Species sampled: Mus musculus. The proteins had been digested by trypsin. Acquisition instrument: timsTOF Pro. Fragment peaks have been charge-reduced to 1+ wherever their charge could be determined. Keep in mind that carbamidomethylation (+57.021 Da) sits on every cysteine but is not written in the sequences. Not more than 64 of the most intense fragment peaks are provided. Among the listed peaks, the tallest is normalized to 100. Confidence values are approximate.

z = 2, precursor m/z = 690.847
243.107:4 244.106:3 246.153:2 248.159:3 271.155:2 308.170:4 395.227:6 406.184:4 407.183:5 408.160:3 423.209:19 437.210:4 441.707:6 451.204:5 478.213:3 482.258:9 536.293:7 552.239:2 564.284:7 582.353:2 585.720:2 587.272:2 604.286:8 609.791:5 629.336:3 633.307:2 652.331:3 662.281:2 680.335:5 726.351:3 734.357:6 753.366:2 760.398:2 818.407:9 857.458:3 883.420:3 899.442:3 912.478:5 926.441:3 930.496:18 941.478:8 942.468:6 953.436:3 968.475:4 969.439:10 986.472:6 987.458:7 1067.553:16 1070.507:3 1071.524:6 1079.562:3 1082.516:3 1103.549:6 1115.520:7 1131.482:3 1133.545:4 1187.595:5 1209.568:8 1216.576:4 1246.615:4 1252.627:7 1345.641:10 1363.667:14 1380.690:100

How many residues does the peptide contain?
Length: 13 residues.

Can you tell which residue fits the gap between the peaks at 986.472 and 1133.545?
A difference of 147.073 is observed; it matches phenylalanine (F), residue mass 147.068.

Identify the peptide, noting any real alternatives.
GANAHLSTFSFTK
Confidence in the match: 99%
Competing matches: n/a

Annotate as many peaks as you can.
b3 = 243.107 | y2 = 248.159 | y3 = 395.227 | a5 = 423.209 | b9-NH3++ = 441.707 | b5 = 451.204 | y4 = 482.258 | a6 = 536.293 | b6 = 564.284 | y5 = 629.336 | b7-H2O = 633.307 | b8-H2O = 734.357 | b9 = 899.442 | y8-H2O = 912.478 | y8 = 930.496 | b10-H2O = 968.475 | b10-NH3 = 969.439 | b10 = 986.472 | y9 = 1067.553 | b11-H2O = 1115.520 | b11 = 1133.545 | b12-H2O = 1216.576 | y11 = 1252.627 | p = 1380.690

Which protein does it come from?
Extended synaptotagmin-2 (Esyt2, Q3TZZ7), residues 151 to 163.

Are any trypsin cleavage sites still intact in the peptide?
It has none.

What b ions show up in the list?
b3, b5, b6, b9, b10 and b11.